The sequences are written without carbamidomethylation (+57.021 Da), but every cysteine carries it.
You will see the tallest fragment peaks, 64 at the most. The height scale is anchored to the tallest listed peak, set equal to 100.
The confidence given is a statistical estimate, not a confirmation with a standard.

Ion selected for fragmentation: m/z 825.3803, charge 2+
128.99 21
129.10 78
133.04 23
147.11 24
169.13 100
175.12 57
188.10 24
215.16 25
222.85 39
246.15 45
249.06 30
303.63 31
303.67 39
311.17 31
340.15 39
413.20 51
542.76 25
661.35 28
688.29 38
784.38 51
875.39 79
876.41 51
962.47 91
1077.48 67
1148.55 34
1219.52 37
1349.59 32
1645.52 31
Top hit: KGDSNAN[Deamidated]SDVCAAALR
Conf.: highly likely
Modified residues: deamidation on N7
Formula: C64H108N22O27S
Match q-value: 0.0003
Species: Homo sapiens
Explained peaks: 175.12 y1 | 661.35 y6 | 962.47 y9 | 1077.48 y10 | 1148.55 y11 | 1349.59 y13 | 688.29 b7 | 133.04 Imm-C(cam)

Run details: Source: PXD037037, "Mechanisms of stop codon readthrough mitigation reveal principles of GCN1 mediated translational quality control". Species listed for the study: Caenorhabditis elegans and Homo sapiens. Proteolytic enzyme: trypsin. MS2 spectra: HCD, acquired on Q Exactive HF.